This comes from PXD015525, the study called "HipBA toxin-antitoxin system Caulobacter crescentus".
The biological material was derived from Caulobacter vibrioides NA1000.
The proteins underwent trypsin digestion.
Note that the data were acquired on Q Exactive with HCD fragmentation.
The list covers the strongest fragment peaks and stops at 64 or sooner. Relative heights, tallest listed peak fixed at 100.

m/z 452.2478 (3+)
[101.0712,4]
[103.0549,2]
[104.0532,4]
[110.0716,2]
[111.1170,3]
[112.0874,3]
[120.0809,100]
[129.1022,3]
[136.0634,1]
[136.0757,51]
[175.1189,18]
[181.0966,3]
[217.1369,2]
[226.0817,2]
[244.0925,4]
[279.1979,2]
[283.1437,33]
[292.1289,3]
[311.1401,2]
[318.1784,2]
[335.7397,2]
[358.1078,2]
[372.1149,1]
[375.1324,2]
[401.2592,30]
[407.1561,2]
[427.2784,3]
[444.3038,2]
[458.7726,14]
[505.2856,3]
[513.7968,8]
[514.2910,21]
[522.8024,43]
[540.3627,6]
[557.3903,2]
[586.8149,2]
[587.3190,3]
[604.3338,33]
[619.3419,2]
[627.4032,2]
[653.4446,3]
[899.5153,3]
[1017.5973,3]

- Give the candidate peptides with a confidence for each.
  - FYQDMLLIRR 99%

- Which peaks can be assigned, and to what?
  175.1189 [y1], 444.3038 [y3], 557.3903 [y4], 279.1979 [y4^2], 335.7397 [y5^2], 401.2592 [y6^2], 458.7726 [y7^2], 522.8024 [y8^2], 604.3338 [y9^2], 311.1401 [b2], 427.2784 [y3-NH3], 540.3627 [y4-NH3], 653.4446 [y5-NH3], 899.5153 [y7-NH3], 513.7968 [y8-H2O^2], 514.2910 [y8-NH3^2], 283.1437 [a2], 244.0925 [int. QD], 292.1289 [int. YQ], 375.1324 [int. QDM], 407.1561 [int. YQD], 101.0712 [imm Q], 104.0532 [imm M], 112.0874 [imm R-NH3], 120.0809 [imm F], 136.0757 [imm Y]

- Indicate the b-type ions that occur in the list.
  b2.

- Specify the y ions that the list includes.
  y1, y3, y4, y5, y6, y7, y8 and y9.